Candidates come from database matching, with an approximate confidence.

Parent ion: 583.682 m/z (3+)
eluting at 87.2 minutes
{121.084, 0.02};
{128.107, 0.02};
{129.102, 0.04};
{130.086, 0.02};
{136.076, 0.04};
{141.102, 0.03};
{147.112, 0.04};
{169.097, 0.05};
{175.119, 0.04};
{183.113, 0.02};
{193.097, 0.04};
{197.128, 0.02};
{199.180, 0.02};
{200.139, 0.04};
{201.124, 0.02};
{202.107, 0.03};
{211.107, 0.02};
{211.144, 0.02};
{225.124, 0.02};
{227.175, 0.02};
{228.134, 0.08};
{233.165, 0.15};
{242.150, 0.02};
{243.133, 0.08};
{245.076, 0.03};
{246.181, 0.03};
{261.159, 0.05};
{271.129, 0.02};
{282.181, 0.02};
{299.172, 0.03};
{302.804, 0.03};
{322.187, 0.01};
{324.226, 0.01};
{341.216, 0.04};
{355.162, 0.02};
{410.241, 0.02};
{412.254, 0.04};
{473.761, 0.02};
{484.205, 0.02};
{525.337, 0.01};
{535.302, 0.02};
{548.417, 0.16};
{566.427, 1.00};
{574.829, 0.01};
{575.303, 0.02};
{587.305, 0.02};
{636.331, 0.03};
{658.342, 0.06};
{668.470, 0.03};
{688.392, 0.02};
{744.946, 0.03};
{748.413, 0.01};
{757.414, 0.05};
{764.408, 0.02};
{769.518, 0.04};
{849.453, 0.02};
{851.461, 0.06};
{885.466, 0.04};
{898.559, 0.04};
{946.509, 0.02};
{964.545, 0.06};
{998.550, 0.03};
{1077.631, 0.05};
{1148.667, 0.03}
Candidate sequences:
- FLLNLAIISKFNEVK	0.99
Modifications: none
Calculated mass: 1748.0236 Da
Explained intensity: 21%
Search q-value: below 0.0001
Source protein: Long-chain-fatty-acid--CoA ligase 5 (Acsl5, Q8JZR0)
Precursor neutral mass: 1748.024 Da
What each peak is: 147.112 [y1], 246.181 [y2], 636.331 [y5], 851.461 [y7], 964.545 [y8], 1077.631 [y9], 1148.667 [y10], 574.829 [y10^2], 688.392 [y12^2], 744.946 [y13^2], 261.159 [b2], 898.559 [b8], 129.102 [y1-18], 130.086 [y1-17], 233.165 [a2]

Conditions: The sample was obtained from Mus musculus. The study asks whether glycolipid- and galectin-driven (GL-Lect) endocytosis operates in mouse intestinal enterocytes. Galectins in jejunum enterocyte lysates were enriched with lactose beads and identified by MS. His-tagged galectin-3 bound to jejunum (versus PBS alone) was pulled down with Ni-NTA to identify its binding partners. The sample: strain: C57BL/6; material: jejunum enterocytes. Digestion enzyme: trypsin. Fragmentation used: HCD.